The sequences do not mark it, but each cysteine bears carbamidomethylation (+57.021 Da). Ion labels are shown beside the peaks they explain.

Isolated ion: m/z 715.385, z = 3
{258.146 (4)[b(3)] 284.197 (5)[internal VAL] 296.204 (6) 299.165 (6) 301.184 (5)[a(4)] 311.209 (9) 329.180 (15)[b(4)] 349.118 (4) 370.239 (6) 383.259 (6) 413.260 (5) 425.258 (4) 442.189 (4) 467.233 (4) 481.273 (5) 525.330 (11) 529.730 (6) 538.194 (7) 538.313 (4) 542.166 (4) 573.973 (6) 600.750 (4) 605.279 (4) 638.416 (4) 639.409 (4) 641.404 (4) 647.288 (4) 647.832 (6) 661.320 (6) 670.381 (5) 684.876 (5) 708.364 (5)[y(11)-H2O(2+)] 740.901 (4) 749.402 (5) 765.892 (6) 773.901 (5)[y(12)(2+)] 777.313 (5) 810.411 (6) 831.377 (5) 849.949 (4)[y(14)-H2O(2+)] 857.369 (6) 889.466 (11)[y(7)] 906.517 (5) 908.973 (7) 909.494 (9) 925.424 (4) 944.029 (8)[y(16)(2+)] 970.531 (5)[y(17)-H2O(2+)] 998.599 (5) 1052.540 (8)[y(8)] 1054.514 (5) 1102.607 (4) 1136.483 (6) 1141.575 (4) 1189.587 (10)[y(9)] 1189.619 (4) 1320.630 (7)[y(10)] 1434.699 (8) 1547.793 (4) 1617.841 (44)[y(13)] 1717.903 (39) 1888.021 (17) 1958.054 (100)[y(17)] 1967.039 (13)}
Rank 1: SVAAVVALLMHYNEETLKR (0.99)
Monoisotopic mass: 2143.1460 Da | Explained intensity: 43% | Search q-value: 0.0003 | Protein: Serine/threonine/tyrosine interacting-like 1 (Styxl1, Q9DAR2) | Protein's organism: Mus musculus | Observed mass: 2143.133 Da

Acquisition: The origin of the sample is Mus musculus. Experimental condition: material: sperm from caudal epididymis; time: 8 weeks old; multiplexed genotypes: Tmem232 knockout and wild type. The digest was prepared with trypsin. Spectra from timsTOF Pro. The software merged each recognised isotope cluster into one peak at charge 1.